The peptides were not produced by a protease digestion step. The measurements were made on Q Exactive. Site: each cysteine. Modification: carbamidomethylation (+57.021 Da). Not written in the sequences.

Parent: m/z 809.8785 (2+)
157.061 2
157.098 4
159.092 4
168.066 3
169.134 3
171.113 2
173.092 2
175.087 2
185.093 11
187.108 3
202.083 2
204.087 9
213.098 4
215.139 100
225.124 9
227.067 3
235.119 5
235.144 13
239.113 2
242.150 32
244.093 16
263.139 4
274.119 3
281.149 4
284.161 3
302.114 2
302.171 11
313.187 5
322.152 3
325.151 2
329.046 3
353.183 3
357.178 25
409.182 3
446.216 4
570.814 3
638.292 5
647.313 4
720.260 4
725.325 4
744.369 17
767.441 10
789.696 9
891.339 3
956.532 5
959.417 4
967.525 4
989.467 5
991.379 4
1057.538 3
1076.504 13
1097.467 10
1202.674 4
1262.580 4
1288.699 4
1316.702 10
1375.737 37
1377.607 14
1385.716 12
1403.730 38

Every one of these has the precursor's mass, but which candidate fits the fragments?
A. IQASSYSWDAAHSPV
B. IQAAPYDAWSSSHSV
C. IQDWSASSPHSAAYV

C, which is IQDWSASSPHSAAYV. Totals of matched b and y ions: 5 for A, 3 for B and 9 for C.

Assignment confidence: 99%
Peaks accounted for: 159.092 immonium W, 225.124 b2-NH3+, 242.150 b2+, 263.139 y2-H2O+, 281.149 y2+, 322.152 internal-SPH, 357.178 b3+, 409.182 internal-SSPH, 647.313 y6+, 744.369 y7+, 989.467 y10+, 1076.504 y11+, 1262.580 y12+, 1377.607 y13+